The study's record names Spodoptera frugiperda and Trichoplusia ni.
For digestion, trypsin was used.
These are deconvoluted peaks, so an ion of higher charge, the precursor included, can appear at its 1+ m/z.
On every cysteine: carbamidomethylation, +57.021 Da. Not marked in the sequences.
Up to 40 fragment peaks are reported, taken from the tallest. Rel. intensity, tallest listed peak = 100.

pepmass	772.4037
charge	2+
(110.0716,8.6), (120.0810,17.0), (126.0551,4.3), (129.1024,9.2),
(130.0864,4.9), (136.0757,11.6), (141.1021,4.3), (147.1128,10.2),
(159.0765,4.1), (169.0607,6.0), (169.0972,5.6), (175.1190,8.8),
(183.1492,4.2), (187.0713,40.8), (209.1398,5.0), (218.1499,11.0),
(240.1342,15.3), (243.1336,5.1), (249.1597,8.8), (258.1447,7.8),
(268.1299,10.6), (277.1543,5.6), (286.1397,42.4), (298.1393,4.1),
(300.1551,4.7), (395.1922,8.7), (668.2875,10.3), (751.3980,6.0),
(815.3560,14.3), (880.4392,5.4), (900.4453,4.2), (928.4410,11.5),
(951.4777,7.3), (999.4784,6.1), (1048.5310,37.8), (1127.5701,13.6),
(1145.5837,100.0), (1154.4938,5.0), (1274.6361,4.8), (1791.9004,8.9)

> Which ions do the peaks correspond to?
147.1128 = y1 +K, 218.1499 = y2 +A, 751.3980 = y7, 951.4777 = y9 +AE, 1048.5310 = y10 +P, 1145.5837 = y11 +P, 187.0713 = b2 +EG, 286.1397 = b3 +V, 880.4392 = b9, 129.1024 = y1-H2O, 130.0864 = y1-NH3, 1127.5701 = y11-H2O, 169.0607 = b2-H2O, 268.1299 = b3-H2O, 159.0765 = a2, 258.1447 = a3, 141.1021 = PA-CO internal, 169.0972 = PA internal, 298.1393 = PAE internal, 395.1922 = PPAE internal, 120.0810 = imm. F

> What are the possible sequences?
EGVLPPAESGEFIAK, probability 99%

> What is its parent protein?
Queuosine 5'-phosphate N-glycosylase/hydrolase (LOC118279389, A0A9R0DIE6, Spodoptera frugiperda), residues 90 to 104 (other genes whose proteins hold it: 1).

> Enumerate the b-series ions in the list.
b2, b3 and b9.

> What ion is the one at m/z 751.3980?
mz=751.3980; ion=y7; description=the last 7 residues (SGEFIAK), charge 1+